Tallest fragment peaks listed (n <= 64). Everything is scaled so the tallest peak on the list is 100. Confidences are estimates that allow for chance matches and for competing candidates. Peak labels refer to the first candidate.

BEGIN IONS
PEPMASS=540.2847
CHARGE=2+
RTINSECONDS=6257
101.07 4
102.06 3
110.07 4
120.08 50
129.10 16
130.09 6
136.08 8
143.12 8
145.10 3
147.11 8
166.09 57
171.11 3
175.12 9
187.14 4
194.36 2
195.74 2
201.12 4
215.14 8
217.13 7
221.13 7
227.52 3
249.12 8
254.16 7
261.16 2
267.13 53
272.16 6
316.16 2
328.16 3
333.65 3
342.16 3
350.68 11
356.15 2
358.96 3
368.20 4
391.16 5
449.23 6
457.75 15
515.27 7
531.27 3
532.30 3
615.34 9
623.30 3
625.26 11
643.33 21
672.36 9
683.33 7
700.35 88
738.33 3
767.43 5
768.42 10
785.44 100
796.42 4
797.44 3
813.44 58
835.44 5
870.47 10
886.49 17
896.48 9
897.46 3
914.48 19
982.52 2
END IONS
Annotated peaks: y(1) +F at 166.09; y(2) +T at 267.13; b(2) +RP at 254.16; b(3) +N at 368.20; b(4) +F at 515.27; b(5) +Q at 643.33; b(6) +G at 700.35; b(6)^2+ at 350.68; b(7) +I at 813.44; b(8) +T at 914.48; b(8)^2+ at 457.75; y(2)-H2O at 249.12; b(6)-NH3 at 683.33; b(6)-NH3^2+ at 342.16; b(7)-NH3 at 796.42; b(8)-H2O at 896.48; b(8)-NH3 at 897.46; b(8)-NH3^2+ at 449.23; a(5) at 615.34; a(6) at 672.36; a(7) at 785.44; a(8) at 886.49; int(GI-CO) at 143.12; int(GI) at 171.11; int(IT-CO) at 187.14; int(IT) at 215.14; int(GIT) at 272.16; imm Q at 101.07; imm F at 120.08
Proposed sequence: RPNFQGITF
Posterior probability: 0.99
Modified residues: none | Formula: C50H74N14O13 | Calculated monoisotopic mass: 1078.5560 Da | Precursor mass error: -1.0 ppm | Explained intensity: 79% | Bonds covered: 7 of 8 | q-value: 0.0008 | Protein match: Carnitine O-acetyltransferase, mitochondrial (CAT2, P32796) | Residues: 60-68 | Observed mass: 1078.555 Da | Residues whose order the peaks leave open: R1-P2

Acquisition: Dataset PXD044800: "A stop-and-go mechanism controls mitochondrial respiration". Sample species: Saccharomyces cerevisiae. Conditions of this sample: material: mitochondria. Proteolysis was carried out with trypsin. Instrument: Orbitrap Exploris 480.